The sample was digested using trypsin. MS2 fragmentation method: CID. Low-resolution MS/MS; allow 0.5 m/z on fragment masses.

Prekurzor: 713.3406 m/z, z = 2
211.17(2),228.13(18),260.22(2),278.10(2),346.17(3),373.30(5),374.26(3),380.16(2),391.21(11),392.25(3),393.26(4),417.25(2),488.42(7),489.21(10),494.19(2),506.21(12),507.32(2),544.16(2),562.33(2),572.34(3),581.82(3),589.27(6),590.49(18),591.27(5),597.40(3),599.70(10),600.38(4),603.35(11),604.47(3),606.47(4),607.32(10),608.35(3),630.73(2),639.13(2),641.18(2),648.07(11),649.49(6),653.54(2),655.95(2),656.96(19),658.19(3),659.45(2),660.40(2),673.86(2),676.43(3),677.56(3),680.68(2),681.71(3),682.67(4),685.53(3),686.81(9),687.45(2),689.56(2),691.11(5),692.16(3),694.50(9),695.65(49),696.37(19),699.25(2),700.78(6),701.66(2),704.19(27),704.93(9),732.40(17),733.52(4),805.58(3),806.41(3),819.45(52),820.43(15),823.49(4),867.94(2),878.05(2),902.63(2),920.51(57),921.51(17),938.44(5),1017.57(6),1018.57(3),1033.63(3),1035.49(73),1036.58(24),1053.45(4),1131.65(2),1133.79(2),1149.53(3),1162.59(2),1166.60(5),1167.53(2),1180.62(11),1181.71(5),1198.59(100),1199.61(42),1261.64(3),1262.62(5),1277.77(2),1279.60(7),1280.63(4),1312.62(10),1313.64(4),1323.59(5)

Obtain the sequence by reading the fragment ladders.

Neutral mass 1424.667 Da (precursor m/z 713.3406, 2+).

Here is the y series, read from the C-terminus and starting from water plus a proton (19.018):
y2 260.22: +241.20 = a gap, perhaps K/Q + L/I
y4 488.42: +228.20 = a gap, perhaps D + L/I, or E + V, or M + P, or N + N
y5 603.35: +114.93 = D
y6 732.40: +129.05 = E
y7 819.45: +87.05 = S
y8 920.51: +101.06 = T
y9 1035.49: +114.98 = D
y10 1198.59: +163.10 = Y
y11 1312.62: +114.03 = N
What remains between the final y ion and the whole peptide (MH+)? 113.05 = L/I

The b ladder begins at 1.007 (a proton) and is read from the N-terminus:
b2 228.13: +227.12 = a gap, perhaps A + R, or K/Q + V, or L/I + N
b3 391.21: +163.08 = Y
b4 506.21: +115.00 = D
b5 607.32: +101.11 = T
b6 694.50: +87.18 = S
b7 823.49: +128.99 = E
b8 938.44: +114.95 = D
b9 1053.45: +115.01 = D
b10 1166.60: +113.15 = L/I
b11 1279.60: +113.00 = L/I
How far from the last b ion to MH+ minus water? 128.06 = K/Q

The match is the peptide INYDTSEDDLLK. Its calculated mass is 1424.667 Da. These steps cannot tell L from I or K from Q.

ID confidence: confident
Peak assignments: 260.22: y2; 488.42: y4; 603.35: y5; 732.40: y6; 819.45: y7; 920.51: y8; 1035.49: y9; 1198.59: y10; 599.70: y10++; 1312.62: y11; 656.96: y11++; 228.13: b2; 391.21: b3; 506.21: b4; 607.32: b5; 694.50: b6; 823.49: b7; 938.44: b8; 1053.45: b9; 1166.60: b10; 1279.60: b11; 1017.57: y9-H2O; 1180.62: y10-H2O; 211.17: b2-NH3; 489.21: b4-NH3; 589.27: b5-H2O; 806.41: b7-NH3; 1149.53: b10-NH3; 1261.64: b11-H2O; 1262.62: b11-NH3; 704.19: prec-H2O++; 392.25: b3 isotope; 507.32: b4 isotope; 604.47: y5 isotope; 608.35: b5 isotope; 733.52: y6 isotope; 820.43: y7 isotope; 921.51: y8 isotope; 1036.58: y9 isotope; 1167.53: b10 isotope; 1181.71: y10-H2O isotope; 1199.61: y10 isotope; 1280.63: b11 isotope; 1313.64: y11 isotope